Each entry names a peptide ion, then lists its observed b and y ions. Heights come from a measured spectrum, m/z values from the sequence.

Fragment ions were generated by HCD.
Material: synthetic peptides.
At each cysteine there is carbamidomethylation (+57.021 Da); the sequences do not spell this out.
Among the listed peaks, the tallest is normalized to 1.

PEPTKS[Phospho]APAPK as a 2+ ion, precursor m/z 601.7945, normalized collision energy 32
147.113	0.03 y1
227.103	0.69 b2
244.166	0.44 y2
315.203	0.02 y3
389.697	0.02 y7^2
412.255	0.12 y4
425.203	0.04 b4
483.293	0.17 y5
488.747	1.00 y9^2
553.298	0.60 b5
650.291	0.05 y6
778.386	0.02 y7
976.486	0.44 y9

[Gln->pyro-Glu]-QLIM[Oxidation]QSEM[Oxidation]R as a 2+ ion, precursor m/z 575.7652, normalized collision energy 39
175.119	0.56 y1
225.123	0.20 b2
322.154	0.52 y2
338.207	1.00 b3
407.165	0.17 y6^2
451.197	0.27 y3
485.243	0.18 b4
538.229	0.92 y4
666.288	0.65 y5
813.323	0.28 y6

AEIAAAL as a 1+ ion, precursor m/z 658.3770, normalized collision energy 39
132.102	0.05 y1
201.087	0.95 b2
203.139	0.28 y2
274.176	0.06 y3
314.171	1.00 b3
345.213	0.05 y4
385.208	0.56 b4
456.245	0.26 b5
458.297	0.01 y5
527.282	0.06 b6

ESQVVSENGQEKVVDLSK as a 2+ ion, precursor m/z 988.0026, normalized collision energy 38
147.113	0.20 y1
217.082	0.11 b2
234.145	0.52 y2
345.140	1.00 b3
347.229	0.30 y3
444.209	0.62 b4
462.256	0.32 y4
543.277	0.11 b5
561.324	0.30 y5
660.393	0.20 y6
716.868	0.05 y13^2
788.488	0.18 y7
871.434	0.03 b16^2
917.530	0.18 y8
1102.610	0.15 y10
1216.653	0.14 y11
1345.696	0.03 y12
1414.681	0.05 b13
1432.728	0.27 y13
1531.796	0.14 y14

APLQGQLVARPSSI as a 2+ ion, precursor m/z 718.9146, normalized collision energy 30
132.102	0.03 y1
169.097	0.39 b2
282.181	0.20 b3
403.219	0.30 y4
410.240	0.22 b4
467.261	0.09 b5
517.809	0.06 b10^2
559.320	0.23 y5
578.328	0.08 y11^2
630.357	0.47 y6
634.870	0.09 y12^2
683.396	0.58 y13^2
708.404	0.09 b7
729.425	0.62 y7
807.472	0.09 b8
842.509	0.44 y8
878.509	0.08 b9
970.568	0.28 y9
1027.589	1.00 y10
1034.611	0.23 b10
1155.648	0.52 y11
1268.732	0.23 y12

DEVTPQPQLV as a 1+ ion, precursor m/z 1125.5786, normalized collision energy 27
245.077	0.01 b2
344.145	0.03 b3
445.193	0.16 b4
456.282	0.99 y4
542.246	0.01 b5
584.340	0.02 y5
670.304	0.12 b6
681.393	1.00 y6
767.357	0.01 b7
782.441	0.15 y7
881.509	0.01 y8
895.416	0.05 b8
1008.500	0.15 b9

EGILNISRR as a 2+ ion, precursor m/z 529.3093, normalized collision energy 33
175.119	0.46 y1
187.071	0.22 b2
266.172	0.02 y4^2
300.155	0.30 b3
323.193	0.05 y5^2
331.220	0.02 y2
379.735	0.19 y6^2
413.239	0.03 b4
418.252	0.08 y3
436.277	0.10 y7^2
464.788	1.00 y8^2
527.282	0.04 b5
531.336	0.07 y4
640.366	0.01 b6
645.379	0.14 y5
758.463	0.09 y6
883.500	0.15 b8

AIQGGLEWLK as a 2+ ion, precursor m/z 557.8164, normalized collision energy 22
147.113	0.09 y1
185.128	0.35 b2
260.197	0.05 y2
313.187	0.26 b3
370.208	0.04 b4
427.230	0.01 b5
446.276	0.08 y3
465.756	1.00 y8^2
522.298	0.09 y9^2
540.314	0.02 b6
575.319	0.07 y4
669.357	0.02 b7
688.403	0.02 y5
745.424	0.11 y6
802.446	0.73 y7
855.436	0.02 b8
930.504	0.57 y8
968.520	0.05 b9

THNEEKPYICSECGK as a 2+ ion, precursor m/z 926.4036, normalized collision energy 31
147.113	0.04 y1
204.134	0.10 y2
239.114	0.82 b2
353.157	0.22 b3
364.165	0.33 y3
482.199	0.24 b4
493.208	0.08 y4
580.240	0.17 y5
611.242	0.35 b5
621.286	0.04 y10^2
739.337	0.25 b6
740.270	0.29 y6
744.825	0.02 b12^2
807.350	0.21 y13^2
824.840	0.03 b13^2
836.390	0.02 b7
853.354	0.17 y7
875.880	0.16 y14^2
999.453	0.05 b8
1016.418	0.07 y8
1112.537	0.13 b9
1113.470	1.00 y9
1241.565	0.18 y10
1272.568	0.04 b10
1370.608	0.11 y11
1488.642	0.06 b12
1499.651	0.10 y12
1613.693	0.18 y13
1648.673	0.02 b13

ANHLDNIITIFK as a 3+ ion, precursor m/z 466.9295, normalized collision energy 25
147.113	0.07 y1
254.660	0.03 y4^2
276.132	0.01 b5^2
294.181	0.42 y2
311.202	0.06 y5^2
323.146	0.05 b3
333.154	0.07 b6^2
367.744	0.03 y6^2
389.696	0.07 b7^2
407.265	0.13 y3
436.230	0.04 b4
496.762	0.02 b9^2
508.313	1.00 y4
551.257	0.09 b5
621.397	0.84 y5
665.300	0.73 b6
734.481	0.04 y6
778.384	0.64 b7
848.524	0.02 y7

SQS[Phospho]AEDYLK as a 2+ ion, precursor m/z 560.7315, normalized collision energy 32
147.113	0.76 y1
216.098	1.00 b2
260.197	0.46 y2
383.096	0.08 b3
423.260	0.59 y3
517.216	0.04 y8^2
538.287	0.56 y4
667.330	0.61 y5
698.203	0.04 b6
738.367	0.95 y6
905.365	0.63 y7